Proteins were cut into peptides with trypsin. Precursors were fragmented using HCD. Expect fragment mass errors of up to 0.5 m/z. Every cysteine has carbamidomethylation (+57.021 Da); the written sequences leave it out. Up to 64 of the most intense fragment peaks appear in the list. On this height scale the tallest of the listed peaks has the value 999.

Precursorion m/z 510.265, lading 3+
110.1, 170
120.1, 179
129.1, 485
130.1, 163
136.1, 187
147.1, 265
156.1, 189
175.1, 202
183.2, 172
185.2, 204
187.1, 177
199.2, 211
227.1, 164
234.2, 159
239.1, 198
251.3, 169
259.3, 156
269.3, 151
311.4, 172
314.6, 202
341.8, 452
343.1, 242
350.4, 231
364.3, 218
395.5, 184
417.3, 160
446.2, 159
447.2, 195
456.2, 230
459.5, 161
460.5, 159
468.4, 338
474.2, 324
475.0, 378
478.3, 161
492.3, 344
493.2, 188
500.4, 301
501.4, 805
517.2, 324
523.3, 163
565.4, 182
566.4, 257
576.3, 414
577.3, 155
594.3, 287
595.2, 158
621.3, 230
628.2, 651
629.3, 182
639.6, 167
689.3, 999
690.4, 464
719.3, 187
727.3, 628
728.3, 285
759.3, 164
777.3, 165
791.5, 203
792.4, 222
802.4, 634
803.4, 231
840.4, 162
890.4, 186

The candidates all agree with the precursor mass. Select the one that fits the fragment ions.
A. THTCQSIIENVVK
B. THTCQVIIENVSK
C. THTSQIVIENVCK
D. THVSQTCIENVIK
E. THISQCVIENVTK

Option B.

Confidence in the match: 99%
Marked peaks: 147.1 y1, 234.2 y2, 447.2 y4, 576.3 y5, 689.3 y6, 802.4 y7, 239.1 b2, 120.1 b2^2, 628.2 b5, 314.6 b5^2, 727.3 b6, 364.3 b6^2, 840.4 b7, 129.1 y1-18, 468.4 b8-18^2, 110.1 Imm-H, 577.3 y5 13C, 629.3 b5 13C, 690.4 y6 13C, 728.3 b6 13C, 803.4 y7 13C